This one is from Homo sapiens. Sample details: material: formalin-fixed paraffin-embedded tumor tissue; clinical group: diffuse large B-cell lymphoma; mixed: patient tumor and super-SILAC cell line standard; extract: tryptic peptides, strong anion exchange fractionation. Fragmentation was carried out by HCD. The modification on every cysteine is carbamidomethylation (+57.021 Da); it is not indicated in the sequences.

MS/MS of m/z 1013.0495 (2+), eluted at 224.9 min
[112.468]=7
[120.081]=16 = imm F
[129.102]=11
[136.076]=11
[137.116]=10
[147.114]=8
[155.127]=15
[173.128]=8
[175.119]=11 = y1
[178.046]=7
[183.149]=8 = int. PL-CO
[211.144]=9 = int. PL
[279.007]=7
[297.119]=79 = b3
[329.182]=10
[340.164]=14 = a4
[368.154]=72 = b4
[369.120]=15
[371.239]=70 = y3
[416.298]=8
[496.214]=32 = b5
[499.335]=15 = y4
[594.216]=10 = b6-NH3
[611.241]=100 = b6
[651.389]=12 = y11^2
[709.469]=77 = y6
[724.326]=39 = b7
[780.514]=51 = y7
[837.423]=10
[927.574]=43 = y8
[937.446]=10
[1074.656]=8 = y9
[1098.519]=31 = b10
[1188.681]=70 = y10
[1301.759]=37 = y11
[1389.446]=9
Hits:
  [-17.0265]-QANAQDIINFFAPLKPVR	confident, 99%
Calculated monoisotopic mass: 2024.0843 Da; Mass error: +0.1 ppm; Share of listed intensity explained: 85%; Backbone bonds with an ion: 13 of 17; From protein: G-rich sequence factor 1 (GRSF1, Q12849); Residues: 411-428; Organism: Homo sapiens; Neutral mass: 2024.084 Da